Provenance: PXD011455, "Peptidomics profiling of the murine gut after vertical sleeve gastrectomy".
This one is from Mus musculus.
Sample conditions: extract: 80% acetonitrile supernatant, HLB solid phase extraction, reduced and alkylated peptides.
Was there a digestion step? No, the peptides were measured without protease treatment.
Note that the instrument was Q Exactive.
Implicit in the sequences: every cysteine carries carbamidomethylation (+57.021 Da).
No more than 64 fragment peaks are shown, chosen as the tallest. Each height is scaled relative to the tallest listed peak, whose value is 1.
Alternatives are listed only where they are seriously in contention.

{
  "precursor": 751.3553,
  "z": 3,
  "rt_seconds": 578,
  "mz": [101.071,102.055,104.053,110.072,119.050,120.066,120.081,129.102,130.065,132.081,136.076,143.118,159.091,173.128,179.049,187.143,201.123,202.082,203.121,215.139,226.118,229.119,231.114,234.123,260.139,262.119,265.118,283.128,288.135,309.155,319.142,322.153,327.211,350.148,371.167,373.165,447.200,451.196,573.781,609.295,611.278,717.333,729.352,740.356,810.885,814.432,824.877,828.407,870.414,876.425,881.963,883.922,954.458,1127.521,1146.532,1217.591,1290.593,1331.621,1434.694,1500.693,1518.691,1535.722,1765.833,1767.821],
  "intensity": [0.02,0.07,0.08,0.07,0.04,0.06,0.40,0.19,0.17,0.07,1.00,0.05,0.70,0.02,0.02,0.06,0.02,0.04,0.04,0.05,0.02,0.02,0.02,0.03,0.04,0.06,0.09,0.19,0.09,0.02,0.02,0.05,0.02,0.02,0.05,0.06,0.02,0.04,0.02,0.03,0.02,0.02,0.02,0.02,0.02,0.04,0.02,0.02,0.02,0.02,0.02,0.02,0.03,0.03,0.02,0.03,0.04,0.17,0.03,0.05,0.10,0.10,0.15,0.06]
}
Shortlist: {"GLRTKEEMSNANFGFTWYT": "strong, 90%"}
Mods: none | Molecular formula: C101H146N26O31S | Precursor mass error: +3.2 ppm | Share of listed intensity explained: 73% | Cleavages seen: 8 of 18 | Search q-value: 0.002 | Measured neutral mass: 2251.044 Da | Order not shown by the fragments: G1-R3, T4-E7, M8-N10, F13-G14, F15-W17
Matched peaks: 102.06 y1-18, 104.05 immonium M, 120.07 y1, 120.08 immonium F, 136.08 immonium Y, 143.12 a2, 159.09 immonium W, 202.08 int(SN), 234.12 int(NF-28), 260.14 int(TW-28), 262.12 int(NF), 265.12 y2-18, 283.13 y2, 288.14 int(TW), 319.14 int(NFG), 322.15 int(WY-28), 327.21 b3, 350.15 int(WY), 447.20 int(NANF), 451.20 y3-18, 573.78 b10^2, 609.30 b11^2, 717.33 y5, 814.43 b7, 883.92 b16-17^2, 1217.59 b11, 1331.62 b12, 1518.69 b14-17, 1535.72 b14, 1765.83 b16-18